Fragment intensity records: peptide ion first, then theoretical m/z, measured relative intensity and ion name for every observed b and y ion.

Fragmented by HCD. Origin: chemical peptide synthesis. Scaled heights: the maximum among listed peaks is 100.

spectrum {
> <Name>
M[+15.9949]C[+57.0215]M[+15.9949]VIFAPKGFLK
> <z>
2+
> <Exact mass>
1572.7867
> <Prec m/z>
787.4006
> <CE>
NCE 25
m/z|Intensität|Zuordnung
147.113|19|y1
260.197|15|y2
308.073|47|b2
407.265|4|y3
455.109|36|b3
464.287|21|y4
554.177|57|b4
633.868|11|y11^2
667.261|45|b5
689.434|73|y6
713.883|6|y12^2
760.472|52|y7
814.330|17|b6
885.367|25|b7
907.540|100|y8
1020.624|75|y9
1119.693|31|y10
1266.728|19|y11
1314.604|4|b11
1427.688|9|b12
}

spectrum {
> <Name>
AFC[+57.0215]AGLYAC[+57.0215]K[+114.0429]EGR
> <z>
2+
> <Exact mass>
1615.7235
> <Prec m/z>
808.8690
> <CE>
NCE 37
m/z|Intensität|Zuordnung
175.119|22|y1
219.113|14|b2
232.140|19|y2
361.183|10|y3
379.143|18|b3
507.202|7|b5
603.321|11|y4
763.352|31|y5
834.389|63|y6
997.452|100|y7
1110.536|26|y8
1167.557|90|y9
1238.595|50|y10
1398.625|21|y11
}

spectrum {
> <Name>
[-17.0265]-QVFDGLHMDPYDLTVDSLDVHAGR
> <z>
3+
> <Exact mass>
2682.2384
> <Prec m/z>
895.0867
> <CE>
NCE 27
m/z|Intensität|Zuordnung
175.119|6|y1
220.622|8|y4^2
232.140|17|y2
270.156|11|y5^2
303.178|24|y3
327.670|4|y6^2
358.176|6|b3
384.212|6|y7^2
427.728|18|y8^2
440.236|33|y4
473.203|5|b4
485.241|12|y9^2
530.225|12|b5
534.775|18|y10^2
539.305|26|y5
562.247|6|b10^2
585.299|17|y11^2
641.841|7|y12^2
643.309|5|b6
654.332|51|y6
699.355|4|y13^2
701.293|7|b12^2
757.835|3|b13^2
767.416|22|y7
780.367|13|b7
808.359|18|b14^2
829.413|8|y15^2
854.448|40|y8
911.408|8|b8
952.446|8|y17^2
969.475|100|y9
1020.976|6|y18^2
1026.435|51|b9
1068.543|43|y10
1123.488|3|b10
1169.591|26|y11
1282.675|4|y12
1286.551|10|b11
1397.702|3|y13
1401.578|36|b12
1514.662|10|b13
1615.710|5|b14
}

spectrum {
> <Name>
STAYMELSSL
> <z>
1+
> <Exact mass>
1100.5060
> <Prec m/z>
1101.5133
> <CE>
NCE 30
m/z|Intensität|Zuordnung
189.087|10|b2
219.134|23|y2
260.124|73|b3
306.166|22|y3
423.187|100|b4
554.228|53|b5
683.271|62|b6
796.355|18|b7
}

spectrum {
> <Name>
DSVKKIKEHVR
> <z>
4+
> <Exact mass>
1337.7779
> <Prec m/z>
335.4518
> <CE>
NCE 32
m/z|Intensität|Zuordnung
175.119|87|y1
203.066|9|b2
206.127|14|y3^2
274.187|50|y2
334.696|36|y5^2
379.580|8|y9^3
391.238|14|y6^2
408.591|14|y10^3
411.246|77|y3
455.285|42|y7^2
519.333|37|y8^2
540.289|93|y4
668.384|100|y5
781.468|78|y6
909.563|15|y7
}

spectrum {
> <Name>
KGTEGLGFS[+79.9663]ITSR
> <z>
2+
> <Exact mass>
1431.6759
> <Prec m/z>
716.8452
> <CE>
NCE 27
m/z|Intensität|Zuordnung
175.119|46|y1
186.124|37|b2
262.151|60|y2
363.199|66|y3
416.214|58|b4
476.283|79|y4
586.320|100|b6
790.409|30|b8
847.371|70|y7
960.455|32|y8
1017.477|53|y9
}

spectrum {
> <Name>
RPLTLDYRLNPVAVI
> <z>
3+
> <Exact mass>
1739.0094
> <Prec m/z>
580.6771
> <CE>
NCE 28
m/z|Intensität|Zuordnung
132.102|13|y1
231.170|9|y2
580.327|4|y10^2
621.851|38|b10^2
696.404|5|b6
719.912|19|b12^2
755.430|100|b13^2
804.965|55|b14^2
}

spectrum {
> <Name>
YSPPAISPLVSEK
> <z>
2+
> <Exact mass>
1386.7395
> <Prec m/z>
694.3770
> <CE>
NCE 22
m/z|Intensität|Zuordnung
520.803|1|y10^2
569.329|100|y11^2
612.845|2|y12^2
759.425|1|y7
1040.599|3|y10
1137.651|1|y11
}

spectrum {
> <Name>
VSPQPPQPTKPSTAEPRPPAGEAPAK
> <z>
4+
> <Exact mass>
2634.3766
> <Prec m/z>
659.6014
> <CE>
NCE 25
m/z|Intensität|Zuordnung
187.108|7|b2
412.219|4|b4
525.942|1|y16^3
545.804|11|y11^2
602.323|1|y18^3
634.674|2|y19^3
709.711|4|y21^3
742.062|100|y22^3
784.748|1|y23^3
788.410|6|y16^2
817.099|20|y24^3
846.110|2|y25^3
}

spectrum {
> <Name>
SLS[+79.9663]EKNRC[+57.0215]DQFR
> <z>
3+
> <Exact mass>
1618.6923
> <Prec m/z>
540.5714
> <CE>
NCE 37
m/z|Intensität|Zuordnung
175.119|31|y1
201.123|14|b2
322.187|7|y2
441.206|38|y6^2
448.205|1|b7^2
450.246|56|y3
498.227|64|y7^2
528.221|1|b8^2
562.275|63|y8^2
565.273|10|y4
626.796|100|y9^2
725.304|14|y5
}

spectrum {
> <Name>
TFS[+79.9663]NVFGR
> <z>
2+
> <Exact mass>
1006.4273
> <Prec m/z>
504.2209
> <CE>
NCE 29
m/z|Intensität|Zuordnung
175.119|14|y1
232.140|39|y2
249.123|35|b2
379.209|100|y3
453.697|7|y7^2
478.277|34|y4
592.320|40|y5
759.319|78|y6
}

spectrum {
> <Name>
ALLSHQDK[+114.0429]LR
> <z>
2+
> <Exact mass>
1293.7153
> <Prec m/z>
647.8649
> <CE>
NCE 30
m/z|Intensität|Zuordnung
175.119|15|y1
185.128|50|b2
298.213|10|b3
455.746|69|y6^2
499.262|100|y7^2
522.303|13|b5
530.341|27|y3
555.804|95|y8^2
612.346|33|y9^2
645.368|38|y4
765.389|15|b7
773.426|77|y5
910.485|66|y6
997.517|87|y7
1110.601|33|y8
1120.611|12|b9
}

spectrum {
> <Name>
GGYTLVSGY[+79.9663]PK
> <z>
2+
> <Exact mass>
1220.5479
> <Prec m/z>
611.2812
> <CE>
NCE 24
m/z|Intensität|Zuordnung
147.113|2|y1
244.166|14|y2
278.114|12|b3
379.161|21|b4
472.728|5|y8^2
487.195|6|y3
492.245|23|b5
544.217|31|y4
554.260|7|y9^2
591.314|15|b6
631.249|89|y5
678.346|6|b7
730.317|100|y6
735.367|1|b8
843.401|40|y7
944.449|30|y8
978.397|4|b9
1107.512|2|y9
}

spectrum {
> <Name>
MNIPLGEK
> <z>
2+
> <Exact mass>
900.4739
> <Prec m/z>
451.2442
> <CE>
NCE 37
m/z|Intensität|Zuordnung
147.113|15|y1
246.091|69|b2
272.160|4|y5^2
276.155|6|y2
333.177|50|y3
359.175|2|b3
446.261|25|y4
543.314|100|y5
656.398|11|y6
770.441|6|y7
}